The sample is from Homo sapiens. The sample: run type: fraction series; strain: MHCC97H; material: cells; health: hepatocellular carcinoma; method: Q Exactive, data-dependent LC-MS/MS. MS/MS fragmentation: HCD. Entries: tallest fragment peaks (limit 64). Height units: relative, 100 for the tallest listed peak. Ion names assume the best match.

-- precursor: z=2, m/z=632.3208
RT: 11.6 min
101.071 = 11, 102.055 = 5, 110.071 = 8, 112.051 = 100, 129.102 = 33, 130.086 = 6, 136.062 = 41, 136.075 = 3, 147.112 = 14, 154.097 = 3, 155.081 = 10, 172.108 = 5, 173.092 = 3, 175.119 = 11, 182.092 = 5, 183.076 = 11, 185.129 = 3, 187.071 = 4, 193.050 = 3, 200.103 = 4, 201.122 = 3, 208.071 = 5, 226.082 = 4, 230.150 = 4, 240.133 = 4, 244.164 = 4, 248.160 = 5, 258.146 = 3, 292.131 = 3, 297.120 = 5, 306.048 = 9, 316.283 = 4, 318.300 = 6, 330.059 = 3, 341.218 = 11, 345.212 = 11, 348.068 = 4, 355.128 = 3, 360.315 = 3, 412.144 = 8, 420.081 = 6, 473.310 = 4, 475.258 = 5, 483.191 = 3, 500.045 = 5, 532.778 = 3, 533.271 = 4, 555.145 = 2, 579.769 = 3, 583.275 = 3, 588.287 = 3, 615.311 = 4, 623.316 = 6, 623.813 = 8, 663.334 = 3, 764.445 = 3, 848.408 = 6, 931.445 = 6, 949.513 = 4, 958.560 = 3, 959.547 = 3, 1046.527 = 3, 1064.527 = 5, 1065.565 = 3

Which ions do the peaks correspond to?
ion	m/z
y1 +K	147.112
y2 +T	248.160
y3 +P	345.212
y4 +K	473.310
y9	949.513
y9 2+	475.258
y10 +N(deam)	1064.527
y10 2+	532.778
b2 +QA	200.103
y1-H2O	129.102
y1-NH3	130.086
y2-H2O	230.150
y10-H2O	1046.527
b2-H2O	182.092
b2-NH3	183.076
b3-H2O	297.120
b4-NH3	355.128
b5-NH3	412.144
b6-NH3	483.191
a1	101.071
a2	172.108
p-H2O 2+	623.316
p-NH3 2+	623.813
int GAY	292.131
imm. Y	136.075

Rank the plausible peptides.
QAN(deam)GGAYQKPTK - confident, 99%

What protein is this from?
Syndecan-1 (SDC1, P18827), residues 293 to 304.

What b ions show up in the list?
b2.